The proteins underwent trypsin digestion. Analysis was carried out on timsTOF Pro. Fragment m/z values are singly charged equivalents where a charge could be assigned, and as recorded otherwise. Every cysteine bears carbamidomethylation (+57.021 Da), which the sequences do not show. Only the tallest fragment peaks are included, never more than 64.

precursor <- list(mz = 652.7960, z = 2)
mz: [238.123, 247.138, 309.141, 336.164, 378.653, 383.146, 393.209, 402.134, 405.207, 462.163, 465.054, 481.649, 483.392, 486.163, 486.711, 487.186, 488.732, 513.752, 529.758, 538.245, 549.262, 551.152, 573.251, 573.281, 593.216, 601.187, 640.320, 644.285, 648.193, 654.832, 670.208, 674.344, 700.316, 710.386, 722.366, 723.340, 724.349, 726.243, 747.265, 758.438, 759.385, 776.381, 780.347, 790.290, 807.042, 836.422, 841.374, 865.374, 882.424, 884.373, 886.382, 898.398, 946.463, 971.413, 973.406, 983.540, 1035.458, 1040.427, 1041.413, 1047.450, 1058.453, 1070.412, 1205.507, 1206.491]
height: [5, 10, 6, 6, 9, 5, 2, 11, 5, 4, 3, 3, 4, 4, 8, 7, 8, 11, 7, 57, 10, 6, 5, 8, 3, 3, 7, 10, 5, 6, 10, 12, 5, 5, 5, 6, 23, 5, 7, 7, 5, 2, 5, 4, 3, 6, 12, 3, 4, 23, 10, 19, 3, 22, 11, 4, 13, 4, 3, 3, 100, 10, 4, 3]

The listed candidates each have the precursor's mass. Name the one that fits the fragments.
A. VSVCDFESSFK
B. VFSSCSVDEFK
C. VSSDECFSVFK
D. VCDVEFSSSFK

B, which is VFSSCSVDEFK. The matched b and y ions number 1 for A, 6 for B, 1 for C and 1 for D.

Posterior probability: 99%
Fragment annotation:
405.207  y3-H2O
462.163  internal CSVD
538.245  y4
644.285  parent-NH3 2+
724.349  y6
884.373  y7
971.413  y8
1040.427  y9-H2O
1041.413  y9-NH3
1058.453  y9
1205.507  y10